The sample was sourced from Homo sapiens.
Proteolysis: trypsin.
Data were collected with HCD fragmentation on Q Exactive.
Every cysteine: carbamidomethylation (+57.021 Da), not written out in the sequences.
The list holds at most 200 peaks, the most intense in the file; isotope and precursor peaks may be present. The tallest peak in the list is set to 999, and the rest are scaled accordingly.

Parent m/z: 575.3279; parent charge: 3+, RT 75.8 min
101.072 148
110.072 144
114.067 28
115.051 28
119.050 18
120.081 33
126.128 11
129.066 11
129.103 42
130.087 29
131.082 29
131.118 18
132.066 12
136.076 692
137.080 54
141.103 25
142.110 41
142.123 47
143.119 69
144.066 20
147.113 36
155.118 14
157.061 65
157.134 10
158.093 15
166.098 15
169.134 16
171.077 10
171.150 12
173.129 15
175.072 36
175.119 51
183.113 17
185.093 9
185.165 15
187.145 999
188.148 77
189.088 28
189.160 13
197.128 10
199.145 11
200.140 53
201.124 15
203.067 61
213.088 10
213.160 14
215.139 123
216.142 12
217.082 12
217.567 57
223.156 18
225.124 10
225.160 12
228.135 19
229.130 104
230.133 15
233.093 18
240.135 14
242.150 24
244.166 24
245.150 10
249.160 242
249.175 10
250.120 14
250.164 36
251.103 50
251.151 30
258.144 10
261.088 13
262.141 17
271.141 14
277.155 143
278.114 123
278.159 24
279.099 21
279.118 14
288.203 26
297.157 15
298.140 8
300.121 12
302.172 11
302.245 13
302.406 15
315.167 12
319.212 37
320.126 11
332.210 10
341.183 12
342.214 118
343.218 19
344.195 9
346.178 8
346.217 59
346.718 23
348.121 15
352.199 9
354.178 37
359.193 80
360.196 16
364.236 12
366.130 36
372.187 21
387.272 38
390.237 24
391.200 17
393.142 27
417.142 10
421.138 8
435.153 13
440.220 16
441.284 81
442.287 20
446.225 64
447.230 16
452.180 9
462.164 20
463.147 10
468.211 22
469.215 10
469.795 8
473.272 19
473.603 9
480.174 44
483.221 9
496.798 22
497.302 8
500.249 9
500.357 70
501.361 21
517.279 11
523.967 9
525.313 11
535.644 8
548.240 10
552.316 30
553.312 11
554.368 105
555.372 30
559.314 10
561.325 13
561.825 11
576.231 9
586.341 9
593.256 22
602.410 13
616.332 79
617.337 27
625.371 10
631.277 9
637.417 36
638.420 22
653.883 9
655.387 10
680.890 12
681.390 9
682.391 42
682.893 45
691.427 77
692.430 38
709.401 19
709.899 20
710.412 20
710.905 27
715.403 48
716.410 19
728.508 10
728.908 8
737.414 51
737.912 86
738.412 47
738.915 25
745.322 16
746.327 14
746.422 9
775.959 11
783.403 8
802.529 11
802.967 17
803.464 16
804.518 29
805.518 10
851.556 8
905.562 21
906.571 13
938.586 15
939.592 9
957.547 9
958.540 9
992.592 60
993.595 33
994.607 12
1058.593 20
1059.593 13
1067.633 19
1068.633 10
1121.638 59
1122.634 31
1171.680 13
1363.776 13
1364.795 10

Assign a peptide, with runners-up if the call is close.
- IYLYLTK(gg)VGISPDK (very strong)

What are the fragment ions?
147.113 y(1), 262.141 y(2), 359.193 y(3), 446.225 y(4), 559.314 y(5), 616.332 y(6), 715.403 y(7), 957.547 y(8), 1058.593 y(9), 1171.680 y(10), 586.341 y(10) 2+, 277.155 b(2), 390.237 b(3), 129.103 y(1)-H2O, 130.087 y(1)-NH3, 341.183 y(3)-H2O, 249.160 a(2), 240.135 internal GIS-H2O, 258.144 internal GIS, 300.121 internal SPD, 440.220 internal YLY, 136.076 immonium Y, 137.080 immonium Y 13C, 250.164 a(2) 13C, 278.159 b(2) 13C, 360.196 y(3) 13C, 447.230 y(4) 13C, 617.337 y(6) 13C, 716.410 y(7) 13C, 1059.593 y(9) 13C

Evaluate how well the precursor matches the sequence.
That is an error of +3.6 ppm, since the calculated m/z is 575.3258.

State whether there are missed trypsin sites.
None.

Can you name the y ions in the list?
y1, y2, y3, y4, y5, y6, y7, y8, y9 and y10.

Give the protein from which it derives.
Glycine--tRNA ligase (GARS1, P41250), residues 413 to 426.